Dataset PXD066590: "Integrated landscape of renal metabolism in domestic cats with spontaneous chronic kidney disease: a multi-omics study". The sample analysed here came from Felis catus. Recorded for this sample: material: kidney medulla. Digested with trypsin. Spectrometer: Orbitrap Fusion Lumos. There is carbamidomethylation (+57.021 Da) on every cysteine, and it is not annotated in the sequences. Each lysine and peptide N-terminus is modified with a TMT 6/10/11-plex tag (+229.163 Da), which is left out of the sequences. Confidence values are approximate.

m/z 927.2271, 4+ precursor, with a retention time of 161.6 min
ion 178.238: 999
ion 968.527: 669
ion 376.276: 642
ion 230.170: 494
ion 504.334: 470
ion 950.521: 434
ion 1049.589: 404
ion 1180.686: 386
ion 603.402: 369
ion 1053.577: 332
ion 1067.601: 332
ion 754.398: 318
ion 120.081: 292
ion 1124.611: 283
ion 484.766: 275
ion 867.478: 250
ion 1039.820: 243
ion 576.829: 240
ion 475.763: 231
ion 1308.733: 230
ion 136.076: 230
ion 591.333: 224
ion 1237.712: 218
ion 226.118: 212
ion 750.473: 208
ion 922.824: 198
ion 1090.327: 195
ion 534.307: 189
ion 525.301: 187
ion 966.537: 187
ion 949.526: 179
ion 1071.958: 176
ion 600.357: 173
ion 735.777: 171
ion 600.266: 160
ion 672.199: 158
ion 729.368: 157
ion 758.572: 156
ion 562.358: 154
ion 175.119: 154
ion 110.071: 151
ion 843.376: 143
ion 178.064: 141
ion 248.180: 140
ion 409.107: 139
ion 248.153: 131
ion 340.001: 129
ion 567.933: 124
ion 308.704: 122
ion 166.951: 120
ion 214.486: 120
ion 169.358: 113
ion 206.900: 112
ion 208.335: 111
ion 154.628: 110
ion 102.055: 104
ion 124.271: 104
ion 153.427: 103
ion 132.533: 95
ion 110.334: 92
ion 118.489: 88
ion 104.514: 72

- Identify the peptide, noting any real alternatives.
  VFDYLTVLQCCPTSDGAAAAVLASDTFVQK
Confidence in the match: secure, 99%

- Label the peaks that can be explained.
  120.08 = immonium F, 136.08 = immonium Y, 230.17 = intact tag, 376.28 = y1, 504.33 = y2, 591.33 = b3, 603.40 = y3, 750.47 = y4, 754.40 = b4, 867.48 = b5, 949.53 = y6-NH3, 950.52 = b6-H2O, 966.54 = y6, 968.53 = b6, 1049.59 = b7-H2O, 1053.58 = y7, 1067.60 = b7, 1124.61 = y8, 1180.69 = b8, 1237.71 = y9, 1308.73 = b9

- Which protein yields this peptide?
  Sterol carrier protein 2 (SCP2, A0ABI7ZBT2), residues 233 to 262.

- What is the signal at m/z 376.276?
  The peak at m/z 376.276 comes from y1, that is, the last residue (K), charge 1+.

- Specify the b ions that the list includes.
  b3, b4, b5, b6, b7, b8 and b9.

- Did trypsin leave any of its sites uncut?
  Count: 0.